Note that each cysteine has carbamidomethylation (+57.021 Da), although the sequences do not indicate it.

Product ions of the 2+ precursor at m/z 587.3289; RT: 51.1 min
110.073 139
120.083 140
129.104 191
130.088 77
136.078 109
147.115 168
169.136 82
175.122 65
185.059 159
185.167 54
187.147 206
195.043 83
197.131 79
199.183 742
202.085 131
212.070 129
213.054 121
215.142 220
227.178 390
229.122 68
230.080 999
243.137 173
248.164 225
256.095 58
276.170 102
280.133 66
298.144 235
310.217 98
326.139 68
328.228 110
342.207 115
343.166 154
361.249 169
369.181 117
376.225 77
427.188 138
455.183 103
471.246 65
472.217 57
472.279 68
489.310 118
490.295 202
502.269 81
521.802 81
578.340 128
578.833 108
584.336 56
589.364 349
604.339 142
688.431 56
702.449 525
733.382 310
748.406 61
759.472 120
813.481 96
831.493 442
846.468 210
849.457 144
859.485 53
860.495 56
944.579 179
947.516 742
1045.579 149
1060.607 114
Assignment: DNLEIVELTK
How sure: confident, 99%
Modified residues: none | Molecular formula: C51H88N12O19 | Mass error: +12.2 ppm | Matched intensity: 41% | Backbone bonds with an ion: 8 of 9 | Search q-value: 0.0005 | Protein match: adenosine deaminase (add, A0A7Z8D1R0) | Precursor neutral mass: 1172.643 Da | Stretches of unproven order: D1-N2
Matched peaks: 147.115: y1 | 248.164: y2 | 361.249: y3 | 490.295: y4 | 589.364: y5 | 702.449: y6 | 831.493: y7 | 944.579: y8 | 230.080: b2 | 343.166: b3 | 129.104: y1-H2O | 130.088: y1-NH3 | 472.279: y4-H2O | 813.481: y7-H2O | 212.070: b2-H2O | 213.054: b2-NH3 | 326.139: b3-NH3 | 455.183: b4-NH3 | 202.085: a2 | 342.207: int. EIV
Probably co-isolated: ILTLEDLQTK, 2+, precursor 587.35. Ions: 227.178: b2 | 328.228: b3 | 376.225: y3 | 489.310: y4 | 604.339: y5 | 733.382: y6 | 846.468: y7 | 947.516: y8 | 1060.607: y9

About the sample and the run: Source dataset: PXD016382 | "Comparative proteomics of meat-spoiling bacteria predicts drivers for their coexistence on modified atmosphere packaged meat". Sample conditions: material: bacterial cells; medium: meat simulation medium; time: exponential growth phase. Digestion of the proteins employed trypsin. The measurements used Q Exactive HF-X as the mass spectrometer and HCD for fragmentation.